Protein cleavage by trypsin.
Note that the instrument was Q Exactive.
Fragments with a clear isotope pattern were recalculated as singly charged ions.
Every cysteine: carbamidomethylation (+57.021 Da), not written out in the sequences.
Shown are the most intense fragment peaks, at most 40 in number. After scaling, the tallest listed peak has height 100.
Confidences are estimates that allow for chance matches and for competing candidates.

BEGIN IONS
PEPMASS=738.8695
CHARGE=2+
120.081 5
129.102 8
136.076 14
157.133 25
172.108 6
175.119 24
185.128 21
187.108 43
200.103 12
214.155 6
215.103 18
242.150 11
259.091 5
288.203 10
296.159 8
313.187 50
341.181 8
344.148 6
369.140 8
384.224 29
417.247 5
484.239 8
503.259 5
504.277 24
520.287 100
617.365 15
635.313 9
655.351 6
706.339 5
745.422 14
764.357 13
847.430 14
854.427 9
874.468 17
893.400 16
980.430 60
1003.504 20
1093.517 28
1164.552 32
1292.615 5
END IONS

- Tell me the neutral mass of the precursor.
  1475.724 Da; that is (m/z − 1.00728) times 2.

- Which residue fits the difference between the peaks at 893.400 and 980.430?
  For a gap of 87.030, the match is serine (S), with residue mass 87.032.

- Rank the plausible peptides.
  ALQALSEEDPTFR
Probability: 99%

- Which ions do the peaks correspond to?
  - y1, 175.119
- y4, 520.287
- y5, 635.313
- y6, 764.357
- y7, 893.400
- y8, 980.430
- y9, 1093.517
- y10, 1164.552
- y11, 1292.615
- b2, 185.128
- b3, 313.187
- b4, 384.224
- y4-NH3, 503.259
- b3-NH3, 296.159
- a2, 157.133
- int(QA-CO), 172.108
- int(QA), 200.103
- int(LQ-CO), 214.155
- int(LQ), 242.150
- int(EE), 259.091
- F immonium, 120.081

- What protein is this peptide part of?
  Elongation factor G (fusA, Q31PV4), residues 426 to 438.

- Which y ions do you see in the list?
  y1, y4, y5, y6, y7, y8, y9, y10 and y11.